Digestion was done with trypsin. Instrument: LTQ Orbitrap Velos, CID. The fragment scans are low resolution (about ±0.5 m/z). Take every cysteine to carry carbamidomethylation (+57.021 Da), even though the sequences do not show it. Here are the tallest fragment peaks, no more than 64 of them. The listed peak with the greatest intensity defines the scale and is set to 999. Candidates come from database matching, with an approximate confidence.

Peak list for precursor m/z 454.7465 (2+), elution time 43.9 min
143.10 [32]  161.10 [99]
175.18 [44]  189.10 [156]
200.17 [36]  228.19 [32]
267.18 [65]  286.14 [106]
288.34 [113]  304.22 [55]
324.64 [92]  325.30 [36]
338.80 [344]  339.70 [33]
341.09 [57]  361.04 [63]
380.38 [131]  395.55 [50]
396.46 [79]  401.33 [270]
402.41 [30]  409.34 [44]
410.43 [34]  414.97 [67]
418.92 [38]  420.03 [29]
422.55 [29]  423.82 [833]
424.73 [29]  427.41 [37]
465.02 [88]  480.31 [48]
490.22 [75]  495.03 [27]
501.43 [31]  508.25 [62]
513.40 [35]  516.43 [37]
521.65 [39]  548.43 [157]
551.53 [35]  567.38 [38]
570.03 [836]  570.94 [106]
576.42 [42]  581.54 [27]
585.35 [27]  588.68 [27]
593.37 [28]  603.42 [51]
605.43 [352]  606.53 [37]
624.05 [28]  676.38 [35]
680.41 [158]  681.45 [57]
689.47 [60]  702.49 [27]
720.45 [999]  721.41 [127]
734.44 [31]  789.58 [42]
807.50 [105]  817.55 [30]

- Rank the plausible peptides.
  1. TSDGFLLR (confidence 99%)

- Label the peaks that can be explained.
  175.18: y1, 288.34: y2, 401.33: y3, 548.43: y4, 605.43: y5, 720.45: y6, 807.50: y7, 189.10: b2, 304.22: b3, 508.25: b5, 734.44: b7, 702.49: y6-H2O, 286.14: b3-H2O, 490.22: b5-H2O, 603.42: b6-H2O, 161.10: a2, 593.37: a6, 402.41: y3 isotope, 606.53: y5 isotope, 721.41: y6 isotope

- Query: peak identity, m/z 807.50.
  What appears at m/z 807.50 is y7, namely the last 7 residues (SDGFLLR), charge 1+.

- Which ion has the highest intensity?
  The ion y6 gives the peak at m/z 720.45; it corresponds to the last 6 residues (DGFLLR), charge 1+.

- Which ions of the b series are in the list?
  b2, b3, b5 and b7.

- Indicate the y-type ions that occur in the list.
  y1, y2, y3, y4, y5, y6 and y7.